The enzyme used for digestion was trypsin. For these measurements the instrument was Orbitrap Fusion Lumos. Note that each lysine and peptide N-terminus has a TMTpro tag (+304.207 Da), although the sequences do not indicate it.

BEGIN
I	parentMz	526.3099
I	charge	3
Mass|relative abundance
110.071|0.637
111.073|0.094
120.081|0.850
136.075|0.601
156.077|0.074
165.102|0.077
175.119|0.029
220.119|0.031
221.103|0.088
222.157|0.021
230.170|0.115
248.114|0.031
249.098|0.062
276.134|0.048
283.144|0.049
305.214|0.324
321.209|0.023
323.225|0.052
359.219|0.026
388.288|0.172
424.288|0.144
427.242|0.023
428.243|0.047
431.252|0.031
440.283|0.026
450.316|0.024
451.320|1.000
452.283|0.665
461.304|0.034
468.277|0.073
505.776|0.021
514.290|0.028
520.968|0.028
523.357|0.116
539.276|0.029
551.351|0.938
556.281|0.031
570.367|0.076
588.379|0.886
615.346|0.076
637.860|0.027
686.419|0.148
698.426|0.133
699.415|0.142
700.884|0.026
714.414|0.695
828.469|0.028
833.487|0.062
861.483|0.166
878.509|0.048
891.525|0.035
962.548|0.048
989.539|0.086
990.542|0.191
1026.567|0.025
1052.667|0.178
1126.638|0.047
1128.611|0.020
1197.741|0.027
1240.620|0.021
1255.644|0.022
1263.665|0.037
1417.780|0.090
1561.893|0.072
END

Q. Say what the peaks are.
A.
ion	m/z
y1 +K	451.320
y2 +H	588.379
y5 +YFQ	1026.567
b1 +F	452.283
b2 +V	551.351
b3 +Y	714.414
b4 +F	861.483
b5 +Q	989.539
y2-H2O	570.367
y3-H2O	698.426
y3-NH3	699.415
a1	424.288
a2	523.357
a3	686.419
a4	833.487
int FQ	276.134
imm H	110.071
imm F	120.081
imm Y	136.075
cleaved tag	305.214
imm H isotope	111.073

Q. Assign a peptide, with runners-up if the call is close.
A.
#1 FVYFQHK | 99%